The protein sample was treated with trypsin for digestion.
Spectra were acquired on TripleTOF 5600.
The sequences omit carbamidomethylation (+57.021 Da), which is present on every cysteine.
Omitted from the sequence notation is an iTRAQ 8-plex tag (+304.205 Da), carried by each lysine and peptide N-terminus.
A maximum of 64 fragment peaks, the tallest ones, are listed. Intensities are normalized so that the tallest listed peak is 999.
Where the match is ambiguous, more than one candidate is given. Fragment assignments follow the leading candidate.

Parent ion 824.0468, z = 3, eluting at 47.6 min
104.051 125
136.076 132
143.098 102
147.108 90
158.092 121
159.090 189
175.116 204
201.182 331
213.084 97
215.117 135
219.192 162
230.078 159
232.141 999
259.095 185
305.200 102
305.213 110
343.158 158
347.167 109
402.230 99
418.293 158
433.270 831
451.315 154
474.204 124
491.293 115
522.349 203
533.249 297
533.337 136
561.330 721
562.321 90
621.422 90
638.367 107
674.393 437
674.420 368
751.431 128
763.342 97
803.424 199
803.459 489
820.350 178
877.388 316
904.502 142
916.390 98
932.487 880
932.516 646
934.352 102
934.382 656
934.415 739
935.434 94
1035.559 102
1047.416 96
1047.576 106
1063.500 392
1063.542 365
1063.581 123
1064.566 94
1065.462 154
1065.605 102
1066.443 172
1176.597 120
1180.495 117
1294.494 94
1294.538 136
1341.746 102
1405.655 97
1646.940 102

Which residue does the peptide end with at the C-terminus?
R, arginine.

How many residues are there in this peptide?
It contains 19 residues.

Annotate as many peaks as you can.
175.12: y(1), 232.14: y(2), 347.17: y(3), 533.25: y(4), 763.34: y(6), 820.35: y(7), 877.39: y(8), 934.42: y(9), 1065.46: y(10), 1294.49: y(12), 433.27: b(1), 561.33: b(2), 674.42: b(3), 803.46: b(4), 932.49: b(5), 1063.54: b(6), 158.09: y(1)-17, 215.12: y(2)-17, 916.39: y(9)-18, 1047.42: y(10)-18, 533.34: a(2), 904.50: a(5), 230.08: internal ND, 259.10: internal EE, 474.20: internal MLND, 104.05: Imm-M, 159.09: Imm-W, 305.21: tag ion

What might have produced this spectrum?
#1 QQLEEMLNDMGGGTEWDGR (secure, 99%)

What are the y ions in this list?
y1, y2, y3, y4, y6, y7, y8, y9, y10 and y12.